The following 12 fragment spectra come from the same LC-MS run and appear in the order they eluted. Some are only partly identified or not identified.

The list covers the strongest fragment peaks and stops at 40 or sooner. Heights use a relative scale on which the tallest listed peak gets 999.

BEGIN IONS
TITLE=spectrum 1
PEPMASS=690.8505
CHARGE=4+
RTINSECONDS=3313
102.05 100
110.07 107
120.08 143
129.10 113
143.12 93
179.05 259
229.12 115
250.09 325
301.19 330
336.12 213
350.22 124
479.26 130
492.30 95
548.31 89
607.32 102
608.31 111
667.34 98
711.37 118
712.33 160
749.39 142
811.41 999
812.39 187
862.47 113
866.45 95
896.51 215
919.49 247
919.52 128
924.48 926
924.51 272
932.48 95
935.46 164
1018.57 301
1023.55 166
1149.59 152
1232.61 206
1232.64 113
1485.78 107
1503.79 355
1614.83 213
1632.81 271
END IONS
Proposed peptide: no confident match

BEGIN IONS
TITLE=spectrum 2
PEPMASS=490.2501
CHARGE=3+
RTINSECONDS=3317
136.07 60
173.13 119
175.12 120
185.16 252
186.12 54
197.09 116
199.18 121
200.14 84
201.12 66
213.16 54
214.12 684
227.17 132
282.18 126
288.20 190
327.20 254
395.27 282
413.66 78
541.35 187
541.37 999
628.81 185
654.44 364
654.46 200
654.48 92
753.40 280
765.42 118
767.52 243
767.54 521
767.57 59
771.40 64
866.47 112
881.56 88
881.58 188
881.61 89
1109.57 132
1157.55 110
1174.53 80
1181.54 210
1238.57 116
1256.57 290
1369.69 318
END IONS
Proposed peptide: unidentified

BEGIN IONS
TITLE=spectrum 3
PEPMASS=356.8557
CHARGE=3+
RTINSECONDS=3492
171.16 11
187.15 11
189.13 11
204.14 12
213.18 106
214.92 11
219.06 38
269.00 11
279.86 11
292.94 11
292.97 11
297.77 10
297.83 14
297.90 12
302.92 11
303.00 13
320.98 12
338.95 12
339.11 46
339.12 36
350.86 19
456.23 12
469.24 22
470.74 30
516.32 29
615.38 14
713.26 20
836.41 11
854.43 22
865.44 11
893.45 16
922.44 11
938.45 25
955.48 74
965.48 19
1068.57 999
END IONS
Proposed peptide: unknown

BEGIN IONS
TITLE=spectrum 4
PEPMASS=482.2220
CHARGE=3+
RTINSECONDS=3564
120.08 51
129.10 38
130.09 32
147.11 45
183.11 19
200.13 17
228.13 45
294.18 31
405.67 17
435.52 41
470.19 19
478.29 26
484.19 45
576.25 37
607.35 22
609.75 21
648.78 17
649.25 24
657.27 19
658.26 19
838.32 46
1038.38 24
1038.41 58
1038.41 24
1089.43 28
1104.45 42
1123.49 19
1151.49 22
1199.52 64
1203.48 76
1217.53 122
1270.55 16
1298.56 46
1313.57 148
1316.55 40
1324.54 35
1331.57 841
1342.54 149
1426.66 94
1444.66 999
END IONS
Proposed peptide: INLNSEEEALFK, carrying a calcium ion in place of two protons (+37.947 Da) at an undetermined site
ID confidence: 0.90
Peaks accounted for:
147.11	y1
294.18	y2
478.29	y4
607.35	y5
1104.45	y9
1217.53	y10
1331.57	y11
228.13	b2
838.32	b7
1038.41	b9
1151.49	b10
1298.56	b11
129.10	y1-H2O
130.09	y1-NH3
1199.52	y10-H2O
1313.57	y11-H2O
1123.49	a10
1444.66	parent
120.08	immonium F

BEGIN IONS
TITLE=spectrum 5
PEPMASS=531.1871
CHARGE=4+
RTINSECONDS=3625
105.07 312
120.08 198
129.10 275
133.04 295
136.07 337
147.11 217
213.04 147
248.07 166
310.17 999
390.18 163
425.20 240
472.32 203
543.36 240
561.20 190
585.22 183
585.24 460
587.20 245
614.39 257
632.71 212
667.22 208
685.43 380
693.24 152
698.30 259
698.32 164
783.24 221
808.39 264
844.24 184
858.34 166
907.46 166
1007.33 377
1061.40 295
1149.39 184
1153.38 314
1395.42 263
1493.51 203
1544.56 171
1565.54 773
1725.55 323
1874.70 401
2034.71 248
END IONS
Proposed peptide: SC[Carbamidomethyl]GLC[Carbamidomethyl]DLYPC[Carbamidomethyl]C[Carbamidomethyl]LC[Carbamidomethyl]DYK + a calcium ion in place of two protons (+37.947 Da) (site open)
ID confidence: 0.90
Peaks accounted for:
147.11	y1
310.17	y2
425.20	y3
585.24	y4
698.32	y5
858.34	y6
1544.56	y11
1874.70	y14
2034.71	y15
248.07	b2
1007.33	b8
129.10	y1-H2O
136.07	immonium Y

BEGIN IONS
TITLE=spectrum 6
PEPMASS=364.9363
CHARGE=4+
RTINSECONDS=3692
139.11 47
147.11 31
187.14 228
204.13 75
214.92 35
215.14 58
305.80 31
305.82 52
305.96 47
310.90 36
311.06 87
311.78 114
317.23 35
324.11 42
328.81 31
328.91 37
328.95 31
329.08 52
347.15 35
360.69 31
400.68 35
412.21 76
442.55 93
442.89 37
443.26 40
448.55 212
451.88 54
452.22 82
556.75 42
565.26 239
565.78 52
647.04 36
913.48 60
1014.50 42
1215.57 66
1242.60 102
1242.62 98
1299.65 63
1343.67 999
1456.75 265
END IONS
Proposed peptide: not identified

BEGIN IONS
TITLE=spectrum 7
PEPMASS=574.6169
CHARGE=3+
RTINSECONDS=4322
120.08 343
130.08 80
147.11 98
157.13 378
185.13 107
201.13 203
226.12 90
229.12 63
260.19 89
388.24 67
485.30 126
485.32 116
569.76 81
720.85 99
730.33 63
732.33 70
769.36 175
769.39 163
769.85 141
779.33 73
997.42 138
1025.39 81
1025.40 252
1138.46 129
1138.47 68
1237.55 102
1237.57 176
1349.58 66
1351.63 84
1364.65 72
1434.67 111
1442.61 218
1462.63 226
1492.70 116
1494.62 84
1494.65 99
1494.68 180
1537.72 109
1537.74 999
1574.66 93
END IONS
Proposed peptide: ALPFWNEEIVPQIK with a calcium ion in place of two protons (+37.947 Da) (unlocalised)
ID confidence: 0.90
Peaks accounted for:
147.11	y1
260.19	y2
720.85	y11++
1537.74	y12
769.36	y12++
185.13	b2
1025.40	b8
1138.47	b9
1237.55	b10
130.08	y1-NH3
157.13	a2
120.08	immonium F

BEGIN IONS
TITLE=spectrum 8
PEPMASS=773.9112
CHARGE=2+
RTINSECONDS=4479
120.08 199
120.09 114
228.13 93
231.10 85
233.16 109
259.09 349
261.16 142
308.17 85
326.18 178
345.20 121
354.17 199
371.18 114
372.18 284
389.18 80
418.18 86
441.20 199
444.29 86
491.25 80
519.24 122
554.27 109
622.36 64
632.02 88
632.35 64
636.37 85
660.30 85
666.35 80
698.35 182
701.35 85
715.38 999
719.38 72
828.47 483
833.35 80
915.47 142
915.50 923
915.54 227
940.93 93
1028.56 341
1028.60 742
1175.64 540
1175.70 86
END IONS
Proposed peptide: EELFLSIPC[Propionamide]VLGR
ID confidence: 0.75
Peaks accounted for:
444.29	y4
715.38	y6
828.47	y7
915.50	y8
1028.60	y9
1175.64	y10
259.09	b2
372.18	b3
519.24	b4
698.35	y6-NH3
636.37	y11-NH3++
354.17	b3-H2O
701.35	b6-H2O
231.10	a2
491.25	a4
233.16	int. LF-CO
261.16	int. LF

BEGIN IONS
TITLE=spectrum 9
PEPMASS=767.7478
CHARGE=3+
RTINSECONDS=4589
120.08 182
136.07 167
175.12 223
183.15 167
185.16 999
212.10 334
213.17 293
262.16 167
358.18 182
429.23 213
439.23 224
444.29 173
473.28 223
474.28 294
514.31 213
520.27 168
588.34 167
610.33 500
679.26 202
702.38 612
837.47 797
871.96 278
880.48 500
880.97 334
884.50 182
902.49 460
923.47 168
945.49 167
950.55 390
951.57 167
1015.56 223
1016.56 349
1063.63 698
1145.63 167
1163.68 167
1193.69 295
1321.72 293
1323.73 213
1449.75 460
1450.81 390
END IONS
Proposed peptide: none found

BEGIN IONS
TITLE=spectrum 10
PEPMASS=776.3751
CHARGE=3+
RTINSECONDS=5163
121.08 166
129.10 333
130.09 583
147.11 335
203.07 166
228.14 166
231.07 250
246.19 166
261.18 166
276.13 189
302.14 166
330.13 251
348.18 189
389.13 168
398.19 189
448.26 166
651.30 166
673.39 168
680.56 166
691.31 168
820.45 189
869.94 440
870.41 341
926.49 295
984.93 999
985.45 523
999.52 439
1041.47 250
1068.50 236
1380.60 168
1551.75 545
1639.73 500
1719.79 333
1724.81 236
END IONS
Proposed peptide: DDVFLSVPC[Carbamidomethyl]ILGQNGISDLVK with a potassium ion in place of a proton (+37.956 Da) (unlocalised)
ID confidence: 0.40
Peaks accounted for:
147.11	y1
1068.50	y10
1551.75	y14
999.52	y18++
330.13	b3
129.10	y1-H2O
130.09	y1-NH3
203.07	a2
302.14	a3

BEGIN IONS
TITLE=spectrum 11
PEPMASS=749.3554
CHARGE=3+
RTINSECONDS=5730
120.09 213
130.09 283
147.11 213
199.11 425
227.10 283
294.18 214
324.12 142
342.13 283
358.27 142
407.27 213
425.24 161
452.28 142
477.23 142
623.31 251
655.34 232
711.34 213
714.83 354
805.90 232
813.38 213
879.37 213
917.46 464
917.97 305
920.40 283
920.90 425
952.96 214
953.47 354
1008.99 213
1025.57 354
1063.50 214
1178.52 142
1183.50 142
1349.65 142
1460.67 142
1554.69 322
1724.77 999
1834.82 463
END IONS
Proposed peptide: DPEAPIFQVADYGIVADLFK with a calcium ion in place of two protons (+37.947 Da) (unlocalised)
ID confidence: 0.40
Peaks accounted for:
294.18	y2
407.27	y3
1025.57	y9
1178.52	y10
917.46	y16++
342.13	b3
623.31	b6
1554.69	b14
1724.77	b16
130.09	y1-NH3
1008.99	y18-NH3++
324.12	b3-H2O

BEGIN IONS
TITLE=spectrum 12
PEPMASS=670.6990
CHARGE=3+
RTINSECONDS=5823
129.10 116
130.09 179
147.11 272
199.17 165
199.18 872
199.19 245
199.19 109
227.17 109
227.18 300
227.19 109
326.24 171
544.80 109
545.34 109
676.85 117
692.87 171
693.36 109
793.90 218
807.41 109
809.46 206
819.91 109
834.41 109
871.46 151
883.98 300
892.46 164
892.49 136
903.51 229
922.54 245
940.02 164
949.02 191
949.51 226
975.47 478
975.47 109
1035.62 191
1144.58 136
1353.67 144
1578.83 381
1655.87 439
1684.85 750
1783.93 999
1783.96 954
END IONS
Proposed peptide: ILVVSNPVDILTYIVWK with a calcium ion in place of two protons (+37.947 Da); the site is not settled
ID confidence: 0.90
Peaks accounted for:
147.11	y1
545.34	y4
809.46	y6
922.54	y7
1035.62	y8
692.87	y11++
1684.85	y14
1783.93	y15
892.46	y15++
949.02	y16++
227.18	b2
326.24	b3
975.47	b9
1578.83	b14
129.10	y1-H2O
130.09	y1-NH3
834.41	y14-NH3++
940.02	y16-H2O++
199.18	a2

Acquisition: Species listed for the study: Pan troglodytes and Pongo pygmaeus. The peptides result from digestion with trypsin. Which instrument? Orbitrap Fusion.